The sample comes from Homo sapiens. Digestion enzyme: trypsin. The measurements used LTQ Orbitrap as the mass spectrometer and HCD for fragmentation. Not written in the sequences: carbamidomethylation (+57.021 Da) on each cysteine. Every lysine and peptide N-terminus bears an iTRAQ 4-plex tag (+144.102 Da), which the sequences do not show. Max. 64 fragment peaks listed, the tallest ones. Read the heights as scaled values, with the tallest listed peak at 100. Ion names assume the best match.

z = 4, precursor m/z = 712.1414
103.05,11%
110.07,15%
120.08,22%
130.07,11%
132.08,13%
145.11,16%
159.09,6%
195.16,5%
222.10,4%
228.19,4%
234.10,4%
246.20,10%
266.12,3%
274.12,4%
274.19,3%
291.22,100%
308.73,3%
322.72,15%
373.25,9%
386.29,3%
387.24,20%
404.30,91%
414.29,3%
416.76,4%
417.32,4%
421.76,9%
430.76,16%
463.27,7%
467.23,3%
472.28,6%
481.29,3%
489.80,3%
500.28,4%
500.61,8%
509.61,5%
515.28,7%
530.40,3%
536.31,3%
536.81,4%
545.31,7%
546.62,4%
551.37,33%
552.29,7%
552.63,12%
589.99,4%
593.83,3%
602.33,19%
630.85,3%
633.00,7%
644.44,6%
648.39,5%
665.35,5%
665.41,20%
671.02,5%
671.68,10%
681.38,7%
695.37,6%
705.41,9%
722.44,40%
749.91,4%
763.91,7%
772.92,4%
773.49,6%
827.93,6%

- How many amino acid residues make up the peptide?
  The peptide is 20 residues long.

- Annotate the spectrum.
  291.22 [y1], 404.30 [y2], 551.37 [y3], 665.41 [y4], 722.44 [y5], 530.40 [b2], 644.44 [b3], 322.72 [b3 2+], 773.49 [b4], 387.24 [b4 2+], 430.76 [b5 2+], 481.29 [b6 2+], 545.31 [b7 2+], 602.33 [b8 2+], 695.37 [b9 2+], 763.91 [b10 2+], 509.61 [b10 3+], 827.93 [b11 2+], 552.29 [b11 3+], 589.99 [b12 3+], 633.00 [b13 3+], 671.02 [b14 3+], 274.19 [y1-NH3], 386.29 [y2-H2O], 648.39 [y4-NH3], 705.41 [y5-NH3], 421.76 [b5-H2O 2+], 472.28 [b6-H2O 2+], 536.31 [b7-H2O 2+], 593.83 [b8-NH3 2+], 266.12 [HQ internal], 110.07 [H immonium], 120.08 [F immonium], 159.09 [W immonium], 536.81 [b7-H2O 2+ isotope], 552.63 [b11 3+ isotope]

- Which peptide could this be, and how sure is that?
  - KINESTQNWHQLENIGNFIK (confidence 99%)